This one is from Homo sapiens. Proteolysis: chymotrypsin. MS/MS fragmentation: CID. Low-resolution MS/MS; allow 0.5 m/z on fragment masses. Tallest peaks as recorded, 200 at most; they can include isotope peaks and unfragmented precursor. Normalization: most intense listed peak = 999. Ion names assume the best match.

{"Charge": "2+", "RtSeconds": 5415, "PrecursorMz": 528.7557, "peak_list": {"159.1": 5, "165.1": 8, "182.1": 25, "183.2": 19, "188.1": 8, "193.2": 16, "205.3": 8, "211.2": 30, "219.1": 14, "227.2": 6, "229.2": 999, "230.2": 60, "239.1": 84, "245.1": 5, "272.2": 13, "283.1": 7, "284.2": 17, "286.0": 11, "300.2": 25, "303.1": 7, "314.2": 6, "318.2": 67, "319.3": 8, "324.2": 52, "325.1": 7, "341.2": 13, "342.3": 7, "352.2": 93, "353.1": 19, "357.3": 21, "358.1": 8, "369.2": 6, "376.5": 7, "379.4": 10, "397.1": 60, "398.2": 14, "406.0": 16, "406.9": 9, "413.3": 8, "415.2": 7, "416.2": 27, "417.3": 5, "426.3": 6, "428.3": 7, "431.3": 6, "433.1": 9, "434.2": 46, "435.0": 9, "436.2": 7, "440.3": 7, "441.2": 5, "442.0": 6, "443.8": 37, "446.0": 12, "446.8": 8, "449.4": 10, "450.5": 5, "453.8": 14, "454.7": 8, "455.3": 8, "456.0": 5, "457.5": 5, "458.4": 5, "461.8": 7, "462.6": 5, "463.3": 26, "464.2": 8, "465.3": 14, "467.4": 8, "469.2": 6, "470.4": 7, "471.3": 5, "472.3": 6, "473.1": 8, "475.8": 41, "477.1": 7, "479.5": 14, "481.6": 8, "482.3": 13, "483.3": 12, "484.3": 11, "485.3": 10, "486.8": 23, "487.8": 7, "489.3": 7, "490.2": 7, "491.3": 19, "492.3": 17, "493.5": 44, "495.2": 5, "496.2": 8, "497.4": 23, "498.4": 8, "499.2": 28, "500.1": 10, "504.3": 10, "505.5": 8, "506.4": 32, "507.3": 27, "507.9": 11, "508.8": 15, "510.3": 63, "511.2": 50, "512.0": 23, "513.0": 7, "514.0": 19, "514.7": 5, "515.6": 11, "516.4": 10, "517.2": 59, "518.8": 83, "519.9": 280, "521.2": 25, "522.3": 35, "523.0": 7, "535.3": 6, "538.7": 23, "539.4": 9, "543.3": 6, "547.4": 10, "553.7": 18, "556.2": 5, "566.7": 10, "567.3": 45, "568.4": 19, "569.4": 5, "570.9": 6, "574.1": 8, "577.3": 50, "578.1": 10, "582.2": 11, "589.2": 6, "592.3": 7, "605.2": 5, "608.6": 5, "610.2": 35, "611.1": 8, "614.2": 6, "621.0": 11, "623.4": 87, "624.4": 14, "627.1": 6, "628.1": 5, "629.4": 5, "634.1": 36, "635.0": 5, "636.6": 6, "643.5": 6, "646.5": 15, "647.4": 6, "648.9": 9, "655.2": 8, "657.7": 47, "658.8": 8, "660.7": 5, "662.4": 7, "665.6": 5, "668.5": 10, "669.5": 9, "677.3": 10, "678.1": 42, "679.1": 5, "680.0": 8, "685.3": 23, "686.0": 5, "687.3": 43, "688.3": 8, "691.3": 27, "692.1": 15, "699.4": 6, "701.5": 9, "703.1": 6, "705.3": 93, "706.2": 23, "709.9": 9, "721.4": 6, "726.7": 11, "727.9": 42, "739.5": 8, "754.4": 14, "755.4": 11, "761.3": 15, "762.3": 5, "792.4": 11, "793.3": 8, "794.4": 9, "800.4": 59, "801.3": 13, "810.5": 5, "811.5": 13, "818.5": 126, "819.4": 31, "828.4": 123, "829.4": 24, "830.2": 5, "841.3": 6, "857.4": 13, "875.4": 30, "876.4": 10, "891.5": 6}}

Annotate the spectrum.
182.1 is y1+, 239.1 is y2+, 352.2 is y3+, 353.1 is y3+ iso1, 416.2 is b5-H2O+, 417.3 is b5-H2O+ iso1, 434.2 is b5+, 435.0 is b5+ iso1, 517.2 is b6-H2O+, 519.9 is prec-H2O++, 522.3 is y5+, 623.4 is y6+, 624.4 is y6+ iso1, 687.3 is b8-H2O+, 688.3 is b8-H2O+ iso1, 705.3 is b8+, 706.2 is b8+ iso1, 800.4 is b9-H2O+, 801.3 is b9-H2O+ iso1, 818.5 is b9+, 819.4 is b9+ iso1, 875.4 is b10+, 876.4 is b10+ iso1

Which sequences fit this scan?
  GTGSMTGILGY | 99%

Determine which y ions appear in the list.
y1, y2, y3, y5 and y6.

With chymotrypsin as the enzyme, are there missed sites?
1 missed: after L9.